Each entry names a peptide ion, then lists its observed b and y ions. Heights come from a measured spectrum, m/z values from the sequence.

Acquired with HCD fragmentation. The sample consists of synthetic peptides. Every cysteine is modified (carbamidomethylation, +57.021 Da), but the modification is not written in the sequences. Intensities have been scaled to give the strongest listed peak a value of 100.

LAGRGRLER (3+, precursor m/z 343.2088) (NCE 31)
- 175.119 | 100 y1;
- 185.128 | 16 b2;
- 304.162 | 32 y2;
- 306.190 | 21 b6²⁺;
- 315.688 | 16 y5²⁺;
- 417.246 | 26 y3;
- 422.249 | 16 y7²⁺;
- 427.254 | 21 b8²⁺;
- 457.768 | 68 y8²⁺

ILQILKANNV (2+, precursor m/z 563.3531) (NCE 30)
- 118.086 | 9 y1;
- 227.175 | 93 b2;
- 232.129 | 14 y2;
- 346.172 | 4 y3;
- 355.234 | 100 b3;
- 417.209 | 8 y4;
- 450.269 | 8 y8²⁺;
- 468.318 | 22 b4;
- 506.811 | 4 y9²⁺;
- 545.304 | 55 y5;
- 581.402 | 4 b5;
- 658.388 | 78 y6;
- 771.472 | 78 y7;
- 780.534 | 6 b7;
- 894.577 | 6 b8;
- 899.531 | 67 y8;
- 1012.615 | 11 y9

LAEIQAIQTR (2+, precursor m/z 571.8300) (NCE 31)
- 175.119 | 10 y1;
- 185.128 | 54 b2;
- 276.167 | 9 y2;
- 314.171 | 65 b3;
- 358.706 | 5 y6²⁺;
- 404.225 | 25 y3;
- 415.248 | 5 y7²⁺;
- 427.255 | 7 b4;
- 479.769 | 1 y8²⁺;
- 517.309 | 32 y4;
- 555.314 | 4 b5;
- 588.346 | 69 y5;
- 626.351 | 4 b6;
- 716.405 | 100 y6;
- 829.489 | 45 y7;
- 958.532 | 38 y8;
- 1029.569 | 15 y9

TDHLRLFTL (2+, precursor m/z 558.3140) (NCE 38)
- 132.102 | 45 y1;
- 217.082 | 15 b2;
- 233.150 | 48 y2;
- 312.167 | 76 b5²⁺;
- 354.141 | 54 b3;
- 368.709 | 40 b6²⁺;
- 380.218 | 2 y3;
- 442.243 | 20 b7²⁺;
- 450.277 | 54 y7²⁺;
- 467.225 | 8 b4;
- 492.767 | 7 b8²⁺;
- 507.790 | 4 y8²⁺;
- 623.326 | 42 b5;
- 649.403 | 71 y5;
- 736.410 | 26 b6;
- 762.487 | 100 y6;
- 883.478 | 17 b7;
- 899.546 | 38 y7;
- 984.526 | 3 b8;
- 1014.573 | 8 y8

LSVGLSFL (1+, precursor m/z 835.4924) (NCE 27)
- 132.102 | 1 y1;
- 201.123 | 14 b2;
- 279.170 | 35 y2;
- 300.192 | 2 b3;
- 357.213 | 100 b4;
- 366.202 | 23 y3;
- 470.297 | 34 b5;
- 479.286 | 9 y4;
- 536.308 | 18 y5;
- 557.329 | 23 b6;
- 635.376 | 34 y6;
- 704.398 | 18 b7;
- 722.408 | 7 y7

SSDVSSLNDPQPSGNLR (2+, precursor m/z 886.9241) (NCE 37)
- 175.071 | 3 b2;
- 175.119 | 5 y1;
- 288.203 | 2 y2;
- 290.098 | 22 b3;
- 389.167 | 5 b4;
- 402.246 | 1 y3;
- 459.267 | 4 y4;
- 476.199 | 2 b5;
- 546.299 | 3 y5;
- 643.352 | 33 y6;
- 771.411 | 2 y7;
- 868.464 | 100 y8;
- 983.490 | 4 y9;
- 1097.533 | 7 y10;
- 1210.617 | 3 y11;
- 1297.650 | 5 y12;
- 1384.682 | 6 y13

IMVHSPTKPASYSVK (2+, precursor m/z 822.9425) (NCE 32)
- 147.113 | 20 y1;
- 245.132 | 46 b2;
- 246.181 | 11 y2;
- 333.213 | 17 y3;
- 344.200 | 7 b3;
- 481.259 | 40 b4;
- 496.277 | 7 y4;
- 539.301 | 3 y10²⁺;
- 568.291 | 53 b5;
- 575.308 | 2 b11²⁺;
- 582.817 | 10 y11²⁺;
- 583.309 | 18 y5;
- 651.346 | 38 y12²⁺;
- 654.346 | 2 y6;
- 656.840 | 3 b12²⁺;
- 665.344 | 2 b6;
- 700.356 | 9 b13²⁺;
- 700.880 | 24 y13²⁺;
- 749.890 | 4 b14²⁺;
- 751.398 | 62 y7;
- 766.392 | 12 b7;
- 879.493 | 8 y8;
- 894.487 | 7 b8;
- 980.541 | 5 y9;
- 1062.576 | 5 b10;
- 1077.594 | 100 y10;
- 1149.609 | 2 b11;
- 1164.626 | 62 y11;
- 1301.685 | 15 y12;
- 1312.672 | 2 b12;
- 1399.704 | 2 b13;
- 1498.772 | 3 b14

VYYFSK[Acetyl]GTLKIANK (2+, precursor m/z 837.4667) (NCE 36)
- 147.113 | 22 y1;
- 261.156 | 34 y2;
- 263.139 | 100 b2;
- 332.193 | 27 y3;
- 426.202 | 26 b3;
- 445.277 | 25 y4;
- 507.819 | 4 y9²⁺;
- 551.335 | 5 y10²⁺;
- 573.271 | 4 b4;
- 573.372 | 19 y5;
- 624.869 | 6 y11²⁺;
- 686.456 | 5 y6;
- 706.401 | 4 y12²⁺;
- 844.525 | 39 y8;
- 1014.631 | 13 y9;
- 1101.663 | 38 y10;
- 1248.731 | 20 y11;
- 1411.794 | 10 y12

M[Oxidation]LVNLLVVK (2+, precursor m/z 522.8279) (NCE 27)
- 147.113 | 20 y1;
- 246.181 | 22 y2;
- 261.127 | 37 b2;
- 345.250 | 13 y3;
- 360.195 | 31 b3;
- 392.768 | 2 y7²⁺;
- 458.334 | 13 y4;
- 474.238 | 2 b4;
- 571.418 | 8 y5;
- 587.322 | 4 b5;
- 685.461 | 66 y6;
- 700.406 | 3 b6;
- 784.529 | 100 y7;
- 799.475 | 6 b7;
- 897.613 | 14 y8

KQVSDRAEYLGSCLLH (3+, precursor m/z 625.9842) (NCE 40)
- 156.077 | 100 y1;
- 257.161 | 3 b2;
- 269.161 | 15 y2;
- 356.229 | 1 b3;
- 382.245 | 2 y3;
- 457.738 | 2 b8²⁺;
- 539.270 | 3 b9²⁺;
- 595.812 | 2 b10²⁺;
- 624.323 | 2 b11²⁺;
- 629.308 | 1 y5;
- 667.839 | 3 b12²⁺;
- 686.329 | 3 y6;
- 760.862 | 1 y13²⁺;
- 810.396 | 2 y14²⁺;
- 914.469 | 2 b8;
- 1077.532 | 1 b9